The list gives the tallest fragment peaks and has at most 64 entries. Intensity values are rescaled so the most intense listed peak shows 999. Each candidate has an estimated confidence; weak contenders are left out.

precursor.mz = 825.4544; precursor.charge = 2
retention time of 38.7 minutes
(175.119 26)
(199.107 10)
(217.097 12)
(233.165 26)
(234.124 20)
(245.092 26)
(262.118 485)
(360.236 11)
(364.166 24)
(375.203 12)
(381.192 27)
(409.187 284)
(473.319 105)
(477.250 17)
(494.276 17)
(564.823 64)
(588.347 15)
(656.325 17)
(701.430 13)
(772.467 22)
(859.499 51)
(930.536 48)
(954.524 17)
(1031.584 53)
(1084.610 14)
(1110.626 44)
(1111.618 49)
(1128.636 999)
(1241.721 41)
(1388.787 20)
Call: FNFIPTASALDIGKR
Certainty: firm
Lower-ranked matches: n/a
Chemical formula: C76H120N20O21
Mass error: +0.3 ppm
Explained intensity: 94%
Protein match: T9SS type A sorting domain-containing protein (Fjoh_3777, A5FDD4)
Observed mass: 1648.894 Da
Residues the ladder does not order: F1-N2, G13-K14
Identified fragments:
(175.119 26) [y1+]
(199.107 10) [int(PT)]
(217.097 12) [unknown]
(233.165 26) [unknown]
(234.124 20) [a2+]
(245.092 26) [b2-NH3+]
(262.118 485) [b2+]
(360.236 11) [y3+]
(364.166 24) [unknown]
(375.203 12) [int(NFI)]
(381.192 27) [a3+]
(409.187 284) [b3+]
(473.319 105) [y4+]
(477.250 17) [unknown]
(494.276 17) [unknown]
(564.823 64) [y11++]
(588.347 15) [y5+]
(656.325 17) [unknown]
(701.430 13) [y6+]
(772.467 22) [y7+]
(859.499 51) [y8+]
(930.536 48) [y9+]
(954.524 17) [unknown]
(1031.584 53) [y10+]
(1084.610 14) [unknown]
(1110.626 44) [y11-H2O+]
(1111.618 49) [y11-NH3+]
(1128.636 999) [y11+]
(1241.721 41) [y12+]
(1388.787 20) [y13+]

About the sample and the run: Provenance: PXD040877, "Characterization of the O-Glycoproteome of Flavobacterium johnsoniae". The origin of the sample is Flavobacterium johnsoniae UW101. The sample: strain: UW101; extract: SDS-PAGE gel bands, trypsin digest. Enzyme: trypsin. MS instrument: Orbitrap Fusion Lumos.